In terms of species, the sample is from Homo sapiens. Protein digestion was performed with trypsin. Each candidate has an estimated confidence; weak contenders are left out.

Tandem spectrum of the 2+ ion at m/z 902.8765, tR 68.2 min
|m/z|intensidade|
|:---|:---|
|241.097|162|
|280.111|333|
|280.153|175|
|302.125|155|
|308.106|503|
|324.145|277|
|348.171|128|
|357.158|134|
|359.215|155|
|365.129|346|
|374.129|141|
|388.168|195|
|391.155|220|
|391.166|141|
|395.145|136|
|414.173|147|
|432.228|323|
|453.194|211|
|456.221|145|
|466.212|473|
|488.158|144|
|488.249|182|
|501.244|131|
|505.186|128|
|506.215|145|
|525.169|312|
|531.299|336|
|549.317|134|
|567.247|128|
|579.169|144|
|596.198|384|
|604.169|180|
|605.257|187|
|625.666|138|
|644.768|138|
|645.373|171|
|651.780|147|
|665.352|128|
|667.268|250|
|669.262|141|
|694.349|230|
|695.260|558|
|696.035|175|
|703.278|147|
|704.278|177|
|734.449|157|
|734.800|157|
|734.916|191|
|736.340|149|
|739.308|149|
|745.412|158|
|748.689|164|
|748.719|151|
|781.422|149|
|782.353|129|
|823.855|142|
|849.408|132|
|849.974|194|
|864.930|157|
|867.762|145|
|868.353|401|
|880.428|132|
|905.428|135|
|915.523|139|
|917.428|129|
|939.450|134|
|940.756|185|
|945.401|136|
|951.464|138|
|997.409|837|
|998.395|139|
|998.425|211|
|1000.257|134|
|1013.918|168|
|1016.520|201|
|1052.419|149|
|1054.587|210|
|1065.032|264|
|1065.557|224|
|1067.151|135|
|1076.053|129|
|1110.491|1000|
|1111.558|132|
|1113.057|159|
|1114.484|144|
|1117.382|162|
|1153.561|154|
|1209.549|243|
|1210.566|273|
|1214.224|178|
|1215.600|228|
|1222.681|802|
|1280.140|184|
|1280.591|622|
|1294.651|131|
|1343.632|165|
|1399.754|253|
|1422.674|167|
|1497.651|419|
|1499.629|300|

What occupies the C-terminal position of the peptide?
It is phenylalanine (F).

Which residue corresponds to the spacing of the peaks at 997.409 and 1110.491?
Spacing 113.082 -> leucine or isoleucine (L/I), residue mass 113.084.

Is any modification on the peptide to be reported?
Yes, it bears carbamidomethylation on C1 and carbamidomethylation on C4.

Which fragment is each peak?
466.212  y3
868.353  y6
997.409  y7
1110.491  y8
1209.549  y9
1280.591  y10
1497.651  y12
308.106  b2
365.129  b3
525.169  b4
596.198  b5
695.260  b6
1052.419  b9
280.111  a2
667.268  a6
388.168  int(GC[Carbamidomethyl]AV)

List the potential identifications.
  C[Carbamidomethyl]FGC[Carbamidomethyl]AVIEDTWHYF [0.99]

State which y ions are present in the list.
y3, y6, y7, y8, y9, y10 and y12.

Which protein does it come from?
Methylsterol monooxygenase 1 (MSMO1, Q15800), residues 142 to 155.

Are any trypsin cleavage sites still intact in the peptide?
There are none.